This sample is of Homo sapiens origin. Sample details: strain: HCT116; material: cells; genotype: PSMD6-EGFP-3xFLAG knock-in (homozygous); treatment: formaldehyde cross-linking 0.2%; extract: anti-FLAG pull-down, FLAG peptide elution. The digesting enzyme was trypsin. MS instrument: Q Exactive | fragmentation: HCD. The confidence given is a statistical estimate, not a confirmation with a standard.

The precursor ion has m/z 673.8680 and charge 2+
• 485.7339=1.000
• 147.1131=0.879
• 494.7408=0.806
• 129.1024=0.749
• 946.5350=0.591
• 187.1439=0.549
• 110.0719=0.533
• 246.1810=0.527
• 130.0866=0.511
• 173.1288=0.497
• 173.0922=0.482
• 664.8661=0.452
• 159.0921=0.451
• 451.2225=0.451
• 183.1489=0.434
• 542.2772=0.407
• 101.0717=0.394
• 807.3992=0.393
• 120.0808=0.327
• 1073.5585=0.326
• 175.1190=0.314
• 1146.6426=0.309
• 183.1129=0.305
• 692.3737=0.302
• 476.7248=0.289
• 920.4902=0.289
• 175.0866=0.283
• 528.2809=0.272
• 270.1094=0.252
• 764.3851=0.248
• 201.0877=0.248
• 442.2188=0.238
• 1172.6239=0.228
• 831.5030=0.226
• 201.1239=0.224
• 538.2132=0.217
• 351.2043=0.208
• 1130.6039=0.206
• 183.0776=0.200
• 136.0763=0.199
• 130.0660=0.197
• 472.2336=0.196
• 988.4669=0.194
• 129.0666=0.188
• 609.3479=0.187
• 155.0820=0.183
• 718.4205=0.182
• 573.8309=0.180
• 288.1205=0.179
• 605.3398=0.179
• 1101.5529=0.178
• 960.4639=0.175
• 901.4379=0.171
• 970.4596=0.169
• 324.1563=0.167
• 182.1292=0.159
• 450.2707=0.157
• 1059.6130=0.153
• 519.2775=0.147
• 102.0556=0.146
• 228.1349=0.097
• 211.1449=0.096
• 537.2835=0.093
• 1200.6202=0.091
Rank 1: EASIDILHSIVK, carrying a sodium ion in place of a proton (+21.982 Da) at an undetermined site, fairly confident
Organism: Homo sapiens
Precursor neutral mass: 1345.721 Da
Identified fragments:
147.1131: y1
246.1810: y2
946.5350: y8
1059.6130: y9
1146.6426: y10
573.8309: y10^2
609.3479: y11^2
201.0877: b2
288.1205: b3
538.2132: b5
764.3851: b7
901.4379: b8
451.2225: b8^2
988.4669: b9
494.7408: b9^2
1101.5529: b10
1200.6202: b11
129.1024: y1-H2O
130.0866: y1-NH3
183.0776: b2-H2O
270.1094: b3-H2O
442.2188: b8-H2O^2
970.4596: b9-H2O
485.7339: b9-H2O^2
542.2772: b10-H2O^2
102.0556: a1
173.0922: a2
1073.5585: a10
1172.6239: a11
664.8661: precursor-H2O^2
173.1288: int SI-CO
183.1129: int SI-H2O
201.1239: int SI
110.0719: Imm-H